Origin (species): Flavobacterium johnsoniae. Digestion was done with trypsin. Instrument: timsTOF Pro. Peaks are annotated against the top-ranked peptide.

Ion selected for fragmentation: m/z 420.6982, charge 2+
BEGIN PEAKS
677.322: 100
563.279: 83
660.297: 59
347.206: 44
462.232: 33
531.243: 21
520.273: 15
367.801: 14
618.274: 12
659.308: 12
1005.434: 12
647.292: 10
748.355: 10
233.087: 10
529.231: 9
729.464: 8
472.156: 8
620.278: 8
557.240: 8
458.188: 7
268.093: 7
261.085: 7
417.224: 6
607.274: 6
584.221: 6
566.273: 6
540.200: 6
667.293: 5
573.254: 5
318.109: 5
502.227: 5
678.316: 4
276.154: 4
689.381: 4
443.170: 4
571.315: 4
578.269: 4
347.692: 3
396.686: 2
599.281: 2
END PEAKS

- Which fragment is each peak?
  347.206 [y3 +TAR], 462.232 [y4 +D], 563.279 [y5 +T], 677.322 [y6 +N], 659.308 [y6-18], 660.297 [y6-17], 261.085 [b2-17]

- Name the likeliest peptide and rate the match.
  1) YNTDTAR	99%

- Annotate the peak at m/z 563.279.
  The ion y5 gives the peak at m/z 563.279; it corresponds to the last 5 residues (TDTAR), charge 1+.

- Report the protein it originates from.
  Cytochrome c-type biogenesis protein CcsB (SAMN05444388_11031, A0A1M5SLW5), residues 36 to 42; number of other genes with the same peptide: 1.

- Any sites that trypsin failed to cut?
  No site was missed.